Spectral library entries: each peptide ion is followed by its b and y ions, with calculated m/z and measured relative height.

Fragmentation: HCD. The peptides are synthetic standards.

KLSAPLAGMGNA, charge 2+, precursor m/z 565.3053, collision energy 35
204.098	31	y2
242.186	11	b2
261.119	19	y3
305.700	1	b6++
329.218	8	b3
341.218	14	b7++
369.729	15	b8++
392.160	5	y4
400.255	39	b4
435.249	4	b9++
449.181	9	y5
463.760	6	b10++
497.308	5	b5
520.218	9	y6
610.392	30	b6
633.302	1	y7
681.429	39	b7
730.355	18	y8
738.451	100	b8
801.392	2	y9
869.491	24	b9
926.513	22	b10
1040.556	2	b11

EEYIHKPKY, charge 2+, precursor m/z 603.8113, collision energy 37
182.081	14	y1
259.092	95	b2
310.176	28	y2
336.695	29	y5++
393.237	11	y6++
407.229	100	y3
422.156	26	b3
474.769	11	y7++
513.274	11	b8++
535.240	2	b4
535.324	51	y4
539.290	5	y8++
672.383	38	y5
785.467	16	y6
800.394	8	b6
897.446	2	b7
948.530	12	y7

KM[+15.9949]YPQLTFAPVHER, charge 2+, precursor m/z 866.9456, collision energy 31
175.119	9	y1
276.138	9	b2
304.162	4	y2
439.201	16	b3
441.220	6	y3
637.342	28	y5
647.849	27	y11++
708.379	14	y6
729.380	24	y12++
777.396	4	b6
802.898	5	y13++
855.447	20	y7
878.444	2	b7
956.495	42	y8
1025.512	1	b8
1069.579	21	y9
1096.550	3	b9
1197.637	8	y10
1292.671	2	b11
1294.690	100	y11
1457.754	25	y12
1604.789	2	y13

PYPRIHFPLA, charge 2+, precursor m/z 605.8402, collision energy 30
203.139	8	y2
261.123	20	b2
300.192	88	y3
382.714	19	b6++
447.260	19	y4
456.248	45	b7++
475.782	19	y8++
504.774	43	b8++
514.277	5	b4
561.316	22	b9++
764.420	39	b6
911.489	100	b7
950.557	78	y8
1113.620	6	y9

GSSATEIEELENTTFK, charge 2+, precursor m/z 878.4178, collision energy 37
145.061	21	b2
147.113	44	y1
232.093	25	b3
294.181	88	y2
303.130	15	b4
395.229	82	y3
404.178	19	b5
496.277	79	y4
533.220	18	b6
610.320	100	y5
646.304	5	b7
739.362	78	y6
775.347	3	b8
852.446	58	y7
981.489	58	y8
1110.531	96	y9
1223.615	56	y10
1352.658	19	y11
1453.706	14	y12

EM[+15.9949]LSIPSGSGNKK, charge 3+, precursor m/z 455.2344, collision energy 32
147.113	9	y1
267.156	4	y5++
275.208	5	y2
277.085	15	b2
295.666	5	y6++
339.182	2	y7++
387.709	100	y8++
389.251	2	y3
390.169	7	b3
444.251	7	y9++
446.272	9	y4
477.201	6	b4
487.767	3	y10++
533.304	9	y5
544.309	4	y11++
590.326	32	y6
677.358	52	y7
687.338	13	b6
774.410	60	y8
887.495	2	y9
974.527	2	y10

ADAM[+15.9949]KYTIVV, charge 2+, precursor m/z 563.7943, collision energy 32
118.086	65	y1
187.071	27	b2
217.155	78	y2
258.108	31	b3
399.179	12	b7++
405.144	29	b4
696.302	28	b6
797.350	100	b7
910.434	88	b8
1009.502	12	b9

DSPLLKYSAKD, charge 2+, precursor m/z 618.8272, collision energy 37
134.045	9	y1
203.066	35	b2
262.140	85	y2
300.119	37	b3
333.177	23	y3
356.187	3	y6++
412.729	5	y7++
413.203	52	b4
420.209	42	y4
469.271	9	y8++
517.798	100	y9++
526.287	16	b5
552.308	6	b10++
561.314	18	y10++
583.272	61	y5
711.367	72	y6
817.445	6	b7
824.451	81	y7
904.477	4	b8
937.535	39	y8
975.515	3	b9
1034.588	29	y9

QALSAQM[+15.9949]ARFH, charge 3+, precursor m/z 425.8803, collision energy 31
156.077	89	y1
200.103	24	b2
265.645	4	y4++
303.145	15	y2
313.187	5	b3
339.163	10	y5++
400.219	2	b4
403.192	28	y6++
438.711	51	y7++
459.246	17	y3
482.227	100	y8++
530.283	49	y4
538.769	20	y9++
560.782	3	b10++
574.287	5	y10++
677.319	39	y5
805.377	12	y6
876.414	6	y7
963.447	6	y8

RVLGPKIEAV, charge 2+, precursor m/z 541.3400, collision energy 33
118.086	30	y1
189.123	30	y2
256.177	13	b2
262.171	4	b5++
318.166	9	y3
326.219	30	b6++
369.261	54	b3
382.761	67	b7++
426.282	87	b4
431.250	4	y4
447.282	89	b8++
482.801	61	b9++
523.335	20	b5
651.430	100	b6
656.398	2	y6
713.419	2	y7
764.514	37	b7
893.557	17	b8
964.594	2	b9